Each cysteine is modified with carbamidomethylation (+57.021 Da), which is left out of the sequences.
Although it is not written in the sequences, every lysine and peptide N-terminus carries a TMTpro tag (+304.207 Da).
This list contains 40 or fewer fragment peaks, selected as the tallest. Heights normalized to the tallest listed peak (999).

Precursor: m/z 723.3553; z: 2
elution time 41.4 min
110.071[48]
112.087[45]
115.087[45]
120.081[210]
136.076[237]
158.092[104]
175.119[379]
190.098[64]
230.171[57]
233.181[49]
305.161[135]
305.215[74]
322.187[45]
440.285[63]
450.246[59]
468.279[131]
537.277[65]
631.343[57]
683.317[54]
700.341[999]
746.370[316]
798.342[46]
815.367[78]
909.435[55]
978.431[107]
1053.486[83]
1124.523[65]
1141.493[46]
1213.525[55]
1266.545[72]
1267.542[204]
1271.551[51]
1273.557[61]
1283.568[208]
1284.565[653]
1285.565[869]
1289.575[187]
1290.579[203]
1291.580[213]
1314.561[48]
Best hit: YYDYSGAFR
Assignment confidence: 0.99
Elemental formula: C62[13C]7H93N13[15N]2O19
Explained intensity: 52%
Bonds covered: 8 of 8
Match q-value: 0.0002
Protein: Melanotransferrin (MELTF, P08582)
Location: 207-215
Species: Homo sapiens
Measured neutral mass: 1444.696 Da
Explained peaks: 112.087 [imm(R-NH3)], 120.081 [imm(F)], 136.076 [imm(Y)], 158.092 [y1-NH3], 175.119 [y1], 305.161 [y2-NH3], 305.215 [cleaved tag], 322.187 [y2], 440.285 [a1], 450.246 [y4], 468.279 [b1], 537.277 [y5], 631.343 [b2], 683.317 [y6-NH3], 700.341 [y6], 746.370 [b3], 798.342 [y7-NH3], 815.367 [y7], 909.435 [b4], 978.431 [y8], 1053.486 [b6], 1124.523 [b7]

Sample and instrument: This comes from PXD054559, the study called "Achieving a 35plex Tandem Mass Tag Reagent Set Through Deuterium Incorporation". Sample origin: Homo sapiens. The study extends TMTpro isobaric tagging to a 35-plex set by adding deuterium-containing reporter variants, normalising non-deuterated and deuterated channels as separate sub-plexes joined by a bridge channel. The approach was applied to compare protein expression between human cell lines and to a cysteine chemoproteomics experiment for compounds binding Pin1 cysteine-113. Recorded for this sample: material: cells. Proteolysis was carried out with trypsin. Dissociation method: HCD.